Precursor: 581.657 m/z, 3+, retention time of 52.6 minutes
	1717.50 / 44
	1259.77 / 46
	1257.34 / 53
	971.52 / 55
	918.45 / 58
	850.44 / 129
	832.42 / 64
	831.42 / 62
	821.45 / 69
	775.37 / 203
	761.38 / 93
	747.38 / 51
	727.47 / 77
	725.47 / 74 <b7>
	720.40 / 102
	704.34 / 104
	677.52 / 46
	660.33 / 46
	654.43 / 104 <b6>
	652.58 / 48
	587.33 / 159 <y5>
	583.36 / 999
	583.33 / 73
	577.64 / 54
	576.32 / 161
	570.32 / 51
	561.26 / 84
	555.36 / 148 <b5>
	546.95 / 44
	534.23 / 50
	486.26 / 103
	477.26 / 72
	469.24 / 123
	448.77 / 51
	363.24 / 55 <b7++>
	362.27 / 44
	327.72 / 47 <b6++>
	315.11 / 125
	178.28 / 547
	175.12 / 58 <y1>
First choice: RSIVVVATSDQPALMR (confidence 0.90)
Mods: none
Elemental formula: C74H131N23O23S
Theoretical neutral mass: 1741.9509 Da
Share of listed intensity explained: 14%
Backbone bonds with an ion: 5 of 15
Source protein: Flagellum-specific ATP synthase (fliI, P23445)
Residues the ladder does not order: R1-V5, T8-Q11, P12-M15

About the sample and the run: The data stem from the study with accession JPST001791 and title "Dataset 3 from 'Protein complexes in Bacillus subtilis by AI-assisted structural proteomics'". Source organism: Bacillus subtilis subsp. subtilis str. 168. Conditions of this sample: strain: 168; material: cells, soluble proteome; treatment: in-cell crosslinking with DSSO; extract: crosslinked peptides enriched by cation exchange and size exclusion chromatography. The protease here was trypsin. The mass spectrometer used for acquisition was Orbitrap Fusion Lumos.